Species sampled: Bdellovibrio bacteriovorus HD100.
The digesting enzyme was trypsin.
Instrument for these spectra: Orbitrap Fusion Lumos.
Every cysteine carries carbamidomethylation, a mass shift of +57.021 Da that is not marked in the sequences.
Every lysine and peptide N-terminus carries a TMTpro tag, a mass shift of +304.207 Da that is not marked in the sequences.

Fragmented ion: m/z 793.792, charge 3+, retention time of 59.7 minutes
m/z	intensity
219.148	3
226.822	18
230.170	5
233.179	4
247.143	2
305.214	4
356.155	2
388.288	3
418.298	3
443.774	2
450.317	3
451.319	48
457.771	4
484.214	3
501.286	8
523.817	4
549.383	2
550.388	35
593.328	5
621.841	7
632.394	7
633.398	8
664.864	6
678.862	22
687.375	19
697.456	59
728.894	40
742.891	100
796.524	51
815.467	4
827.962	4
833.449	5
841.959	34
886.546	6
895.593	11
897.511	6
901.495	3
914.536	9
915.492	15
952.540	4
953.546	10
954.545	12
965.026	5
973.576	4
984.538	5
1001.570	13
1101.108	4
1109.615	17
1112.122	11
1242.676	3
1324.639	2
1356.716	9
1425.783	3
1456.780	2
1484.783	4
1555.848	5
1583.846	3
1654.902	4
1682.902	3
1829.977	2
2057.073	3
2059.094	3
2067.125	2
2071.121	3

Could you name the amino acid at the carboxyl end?
K, lysine.

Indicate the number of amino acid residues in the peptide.
17 residues in total.

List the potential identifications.
GREPAVSPSGNQVVFVK
Match confidence: 0.99
Lower-ranked matches: none close

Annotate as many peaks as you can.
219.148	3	internal VF-CO
226.822	18	none
230.170	5	none
233.179	4	none
247.143	2	internal VF
305.214	4	intact tag
356.155	2	internal PSGN
388.288	3	none
418.298	3	none
443.774	2	none
450.317	3	none
451.319	48	y1
457.771	4	b6++
484.214	3	internal PSGNQ
501.286	8	b7++
523.817	4	none
549.383	2	none
550.388	35	y2
593.328	5	b9++
621.841	7	b10++
632.394	7	none
633.398	8	none
664.864	6	none
678.862	22	b11++
687.375	19	none
697.456	59	y3
728.894	40	none
742.891	100	b12++
796.524	51	y4
815.467	4	b5
827.962	4	none
833.449	5	b14-NH3++
841.959	34	b14++
886.546	6	a6
895.593	11	y5
897.511	6	b6-NH3
901.495	3	none
914.536	9	b6
915.492	15	b15++
952.540	4	none
953.546	10	none
954.545	12	none
965.026	5	b16++
973.576	4	a7
984.538	5	b7-NH3
1001.570	13	b7
1101.108	4	none
1109.615	17	none
1112.122	11	none
1242.676	3	b10
1324.639	2	none
1356.716	9	b11
1425.783	3	none
1456.780	2	a12
1484.783	4	b12
1555.848	5	a13
1583.846	3	b13
1654.902	4	none
1682.902	3	b14
1829.977	2	b15
2057.073	3	none
2059.094	3	none
2067.125	2	none
2071.121	3	none

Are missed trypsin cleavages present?
1 left uncut: after R2.

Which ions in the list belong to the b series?
b5, b6, b7, b9, b10, b11, b12, b13, b14, b15 and b16.

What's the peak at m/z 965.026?
m/z 965.026 = b16++; the first 16 residues (GREPAVSPSGNQVVFV), charge 2+.